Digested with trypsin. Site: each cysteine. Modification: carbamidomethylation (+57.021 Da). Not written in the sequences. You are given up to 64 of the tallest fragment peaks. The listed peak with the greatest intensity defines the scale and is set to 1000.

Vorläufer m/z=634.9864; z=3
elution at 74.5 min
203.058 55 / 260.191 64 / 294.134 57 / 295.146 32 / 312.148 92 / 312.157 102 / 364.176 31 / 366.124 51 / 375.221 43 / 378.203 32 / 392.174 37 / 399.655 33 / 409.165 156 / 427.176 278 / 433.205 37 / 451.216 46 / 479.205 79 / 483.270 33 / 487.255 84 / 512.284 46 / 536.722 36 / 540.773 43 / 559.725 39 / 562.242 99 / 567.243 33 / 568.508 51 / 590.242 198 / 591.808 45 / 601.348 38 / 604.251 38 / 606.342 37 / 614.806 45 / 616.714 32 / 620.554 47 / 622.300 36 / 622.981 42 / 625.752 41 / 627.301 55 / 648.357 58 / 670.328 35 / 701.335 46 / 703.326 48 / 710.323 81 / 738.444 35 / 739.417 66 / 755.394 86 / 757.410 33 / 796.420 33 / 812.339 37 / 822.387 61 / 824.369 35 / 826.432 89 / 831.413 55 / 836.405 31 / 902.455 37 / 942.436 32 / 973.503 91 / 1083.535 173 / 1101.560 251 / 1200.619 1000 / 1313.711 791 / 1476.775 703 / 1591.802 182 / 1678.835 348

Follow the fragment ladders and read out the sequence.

From precursor m/z 634.9864 and charge 3+, the neutral mass comes to 1901.937 Da.

y series from the C-terminal end, starting value H2O + H+ (19.018):
y2 260.191: +241.173 = possibly K + L/I
y3 375.221: +115.030 = D
y4 512.284: +137.063 = H
y5 627.301: +115.017 = D
y6 755.394: +128.093 = K
y7 826.432: +71.038 = A
y8 973.503: +147.071 = F
y9 1101.560: +128.057 = Q
y10 1200.619: +99.059 = V
y11 1313.711: +113.092 = L/I
y12 1476.775: +163.064 = Y
y13 1591.802: +115.027 = D
y14 1678.835: +87.033 = S
Mass difference, last y ion to MH+: 224.11 = possibly H + S

From the N-terminus, the b series, with one proton (1.007) as its origin:
b ion 312.157: +311.150 = a gap (residues unknown)
b ion 427.176: +115.019 = D
b ion 590.242: +163.066 = Y
b ion 703.326: +113.084 = L/I

The steps fix {224.11}SDYLVQFAKDHD{241.173}, where a mass stands for residues that they leave open. Mass does not tell L from I, so L stands for either.

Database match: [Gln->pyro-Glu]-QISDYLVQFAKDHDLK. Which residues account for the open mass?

[Gln->pyro-Glu]-QI weighs 224.116, for the gap of 224.11.
LK weighs 241.179, for the gap of 241.173.
Calculated mass 1901.952 Da; observed 1901.937 Da.

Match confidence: 99%
Assigned peaks:
260.191 y2
375.221 y3
512.284 y4
627.301 y5
755.394 y6
378.203 y6^2
826.432 y7
973.503 y8
487.255 y8^2
1101.560 y9
1200.619 y10
1313.711 y11
1476.775 y12
1591.802 y13
1678.835 y14
312.157 b3
427.176 b4
590.242 b5
703.326 b6
822.387 b14^2
1083.535 y9-H2O
591.808 y10-H2O^2
648.357 y11-H2O^2
831.413 y14-NH3^2
409.165 b4-H2O
366.124 int SDY